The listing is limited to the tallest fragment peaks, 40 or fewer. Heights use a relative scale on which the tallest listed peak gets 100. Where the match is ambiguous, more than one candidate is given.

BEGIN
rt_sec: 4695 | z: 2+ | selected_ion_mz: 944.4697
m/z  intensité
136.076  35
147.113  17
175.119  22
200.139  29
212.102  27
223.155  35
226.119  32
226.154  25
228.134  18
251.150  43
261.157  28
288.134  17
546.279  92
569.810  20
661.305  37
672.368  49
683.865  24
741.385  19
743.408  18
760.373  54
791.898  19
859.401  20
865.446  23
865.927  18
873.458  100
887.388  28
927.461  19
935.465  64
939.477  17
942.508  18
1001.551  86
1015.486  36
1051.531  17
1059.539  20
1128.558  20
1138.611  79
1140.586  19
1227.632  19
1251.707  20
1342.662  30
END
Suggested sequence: GTFTDDLHKLVDNWAR, probability 99%
Formula: C84H126N24O26
Monoisotopic mass: 1886.9275 Da
Protein's organism: Mus musculus
Neutral mass: 1886.925 Da
Peak assignments: {"873.458": "y7", "546.279": "y4", "1001.551": "y8", "1138.611": "y9", "935.465": "precursor-H2O++", "760.373": "y6", "251.150": "int. LH", "661.305": "y5", "1015.486": "b9", "223.155": "int. LH-CO", "1342.662": "b12", "887.388": "b8", "683.865": "y11++", "175.119": "y1", "569.810": "y9++", "1128.558": "b10", "791.898": "y13++", "741.385": "y12++", "1227.632": "b11", "288.134": "b3-H2O"}

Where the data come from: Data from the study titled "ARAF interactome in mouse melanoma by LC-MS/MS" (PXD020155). Source species: Mus musculus. Sample details: strain: NRAS-mutated mouse melanoma cells; material: cultured melanoma cells; medium: HAM F-12 with 10% fetal bovine serum; extract: anti-ARAF immunoprecipitation, on-bead tryptic digest. Proteins were subjected to digestion with trypsin. The instrument in this experiment was Q Exactive HF-X; ions were fragmented by HCD.